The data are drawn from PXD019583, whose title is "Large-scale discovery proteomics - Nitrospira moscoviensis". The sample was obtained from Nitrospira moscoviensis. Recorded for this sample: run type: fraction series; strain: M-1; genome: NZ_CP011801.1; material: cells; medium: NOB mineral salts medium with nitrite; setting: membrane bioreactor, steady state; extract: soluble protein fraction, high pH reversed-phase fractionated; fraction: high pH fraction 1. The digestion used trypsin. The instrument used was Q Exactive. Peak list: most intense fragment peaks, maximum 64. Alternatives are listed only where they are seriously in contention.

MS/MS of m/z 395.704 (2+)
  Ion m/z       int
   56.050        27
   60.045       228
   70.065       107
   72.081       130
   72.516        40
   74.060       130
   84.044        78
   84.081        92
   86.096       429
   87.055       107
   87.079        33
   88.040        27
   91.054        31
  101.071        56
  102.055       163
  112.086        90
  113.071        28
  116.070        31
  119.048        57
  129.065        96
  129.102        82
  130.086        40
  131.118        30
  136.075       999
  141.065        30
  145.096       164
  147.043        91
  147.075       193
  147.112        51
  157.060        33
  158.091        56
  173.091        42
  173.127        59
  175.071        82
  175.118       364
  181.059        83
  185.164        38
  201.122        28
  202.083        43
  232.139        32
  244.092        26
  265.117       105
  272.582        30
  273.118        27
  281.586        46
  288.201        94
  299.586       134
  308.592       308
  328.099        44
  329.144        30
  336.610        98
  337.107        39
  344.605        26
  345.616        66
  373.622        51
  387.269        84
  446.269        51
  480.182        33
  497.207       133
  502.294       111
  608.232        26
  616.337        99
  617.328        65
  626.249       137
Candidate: SSNDVLR 0.98
Mods: none
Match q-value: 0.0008
Source protein: TonB protein (NITMOv2_3698, A0A0K2GGK2)
Location: 133-139
Taxon: Nitrospira moscoviensis
Precursor neutral mass: 789.393 Da
Residues whose order the peaks leave open: none
Annotation: 60.05 [a1]; 72.08 [imm V]; 86.10 [imm L/I]; 87.06 [imm N]; 88.04 [imm D]; 112.09 [imm R-NH3]; 147.08 [a2]; 157.06 [b2-H2O]; 158.09 [y1-NH3]; 175.07 [b2]; 175.12 [y1]; 288.20 [y2]; 329.14 [int NDV]; 387.27 [y3]; 502.29 [y4]; 616.34 [y5]